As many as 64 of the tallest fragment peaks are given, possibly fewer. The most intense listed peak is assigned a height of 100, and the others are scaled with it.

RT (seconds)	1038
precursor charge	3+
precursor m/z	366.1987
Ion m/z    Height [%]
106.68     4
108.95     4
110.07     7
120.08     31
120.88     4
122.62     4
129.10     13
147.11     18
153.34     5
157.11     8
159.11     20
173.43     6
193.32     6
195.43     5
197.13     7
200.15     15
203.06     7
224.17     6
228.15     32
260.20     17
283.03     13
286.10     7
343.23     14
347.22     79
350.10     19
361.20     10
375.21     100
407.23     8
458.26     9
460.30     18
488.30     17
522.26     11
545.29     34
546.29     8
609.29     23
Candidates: {"RAFLSDM[+15.9949]IK": "near certain, 99%"}
Theoretical neutral mass: 1095.5747 Da | Precursor error: -0.4 ppm | Backbone bonds with an ion: 7 of 8 | Organism: Mus musculus | Neutral mass: 1095.574 Da
Labelled peaks: 375.21 -> b3, 347.22 -> a3, 545.29 -> y5-CH4SO, 228.15 -> b2, 120.08 -> imm. F, 609.29 -> y5, 350.10 -> int SDM[+15.9949], 147.11 -> y1, 460.30 -> a4, 488.30 -> b4, 260.20 -> y2, 200.15 -> a2, 343.23 -> y3-CH4SO, 129.10 -> y1-H2O, 522.26 -> y4, 458.26 -> y4-CH4SO, 407.23 -> y3, 203.06 -> int SD

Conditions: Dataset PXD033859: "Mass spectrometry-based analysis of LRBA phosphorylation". The sample material stems from Mus musculus. Conditions of this sample: strain: HEK293T; extract: trypsin digest. enzyme=trypsin. Spectra were acquired on Orbitrap Fusion Lumos.